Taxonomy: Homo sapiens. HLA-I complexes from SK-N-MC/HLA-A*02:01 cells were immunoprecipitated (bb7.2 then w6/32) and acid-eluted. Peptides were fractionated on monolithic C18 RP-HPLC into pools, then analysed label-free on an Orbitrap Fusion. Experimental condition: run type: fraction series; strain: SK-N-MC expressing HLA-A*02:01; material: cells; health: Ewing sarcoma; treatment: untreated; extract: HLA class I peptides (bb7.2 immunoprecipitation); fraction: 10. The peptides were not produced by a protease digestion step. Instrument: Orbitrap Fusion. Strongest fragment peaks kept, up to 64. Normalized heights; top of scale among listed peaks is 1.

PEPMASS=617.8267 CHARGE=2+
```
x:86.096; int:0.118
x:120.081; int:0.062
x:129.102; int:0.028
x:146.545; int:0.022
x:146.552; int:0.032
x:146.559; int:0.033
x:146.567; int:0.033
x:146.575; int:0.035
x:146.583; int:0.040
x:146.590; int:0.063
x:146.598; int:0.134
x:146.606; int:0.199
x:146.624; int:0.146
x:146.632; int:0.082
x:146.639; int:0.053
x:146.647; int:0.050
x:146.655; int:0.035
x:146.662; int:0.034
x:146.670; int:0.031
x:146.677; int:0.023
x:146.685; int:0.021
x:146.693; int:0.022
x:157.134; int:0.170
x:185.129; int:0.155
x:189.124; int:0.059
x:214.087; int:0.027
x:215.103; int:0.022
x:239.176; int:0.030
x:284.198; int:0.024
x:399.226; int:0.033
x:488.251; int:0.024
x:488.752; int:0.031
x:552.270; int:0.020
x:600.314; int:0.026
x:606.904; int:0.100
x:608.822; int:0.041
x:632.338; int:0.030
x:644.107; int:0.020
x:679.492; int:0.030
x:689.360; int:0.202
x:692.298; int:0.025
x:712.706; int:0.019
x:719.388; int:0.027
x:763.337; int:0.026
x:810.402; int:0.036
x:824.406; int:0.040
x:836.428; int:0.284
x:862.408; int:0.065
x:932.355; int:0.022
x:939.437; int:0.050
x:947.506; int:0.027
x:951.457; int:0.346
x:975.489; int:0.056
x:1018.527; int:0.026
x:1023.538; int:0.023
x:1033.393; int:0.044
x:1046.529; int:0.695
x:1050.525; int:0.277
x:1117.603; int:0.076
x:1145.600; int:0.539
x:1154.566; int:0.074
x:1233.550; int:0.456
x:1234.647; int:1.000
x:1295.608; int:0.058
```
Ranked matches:
1) ALVDFGSREAVA (near certain)
PTMs: none; Calculated monoisotopic mass: 1233.6354 Da; Explained intensity: 64%; Backbone bonds with an ion: 8 of 11; Precursor neutral mass: 1233.639 Da; Residues whose order the peaks leave open: A1-L2, S7-E9
Interpreted peaks: 86.096 -> immonium L/I; 120.081 -> immonium F; 157.134 -> a2; 185.129 -> b2; 189.124 -> y2; 215.103 -> internal-VD; 284.198 -> b3; 399.226 -> b4; 488.251 -> b9(2+); 608.822 -> precursor-H2O(2+); 632.338 -> y6; 689.360 -> y7; 836.428 -> y8; 951.457 -> y9; 975.489 -> b9; 1046.529 -> b10; 1050.525 -> y10; 1117.603 -> a11; 1145.600 -> b11; 1234.647 -> precursor